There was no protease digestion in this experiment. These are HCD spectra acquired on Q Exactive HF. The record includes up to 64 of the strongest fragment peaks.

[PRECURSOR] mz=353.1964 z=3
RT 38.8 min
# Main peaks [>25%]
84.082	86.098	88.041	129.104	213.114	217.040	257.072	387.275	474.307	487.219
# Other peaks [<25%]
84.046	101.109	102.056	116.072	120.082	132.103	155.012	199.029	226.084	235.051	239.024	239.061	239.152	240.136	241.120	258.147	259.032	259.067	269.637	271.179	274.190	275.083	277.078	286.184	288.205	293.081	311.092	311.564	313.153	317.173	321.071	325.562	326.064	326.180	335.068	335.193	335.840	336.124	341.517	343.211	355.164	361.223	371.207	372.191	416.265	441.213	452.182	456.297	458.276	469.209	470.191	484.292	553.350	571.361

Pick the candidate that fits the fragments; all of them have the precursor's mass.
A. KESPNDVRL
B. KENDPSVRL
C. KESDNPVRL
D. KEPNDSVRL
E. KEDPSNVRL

Best fit: B
For the b and y ions, the match counts are 4 for A, 9 for B, 4 for C, 5 for D and 5 for E.

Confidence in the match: 0.99
Peak identities:
84.046 immonium E-H2O
84.082 immonium K-NH3
86.098 immonium L/I
88.041 immonium D
101.109 a1
102.056 immonium E
132.103 y1
240.136 b2-H2O
241.120 b2-NH3
258.147 b2
271.179 y2-NH3
286.184 y5(2+)
288.205 y2
343.211 int(SVR)
355.164 b3-NH3
372.191 b3
387.275 y3
456.297 y4-H2O
469.209 b4-H2O
470.191 b4-NH3
474.307 y4
487.219 b4
553.350 y5-H2O
571.361 y5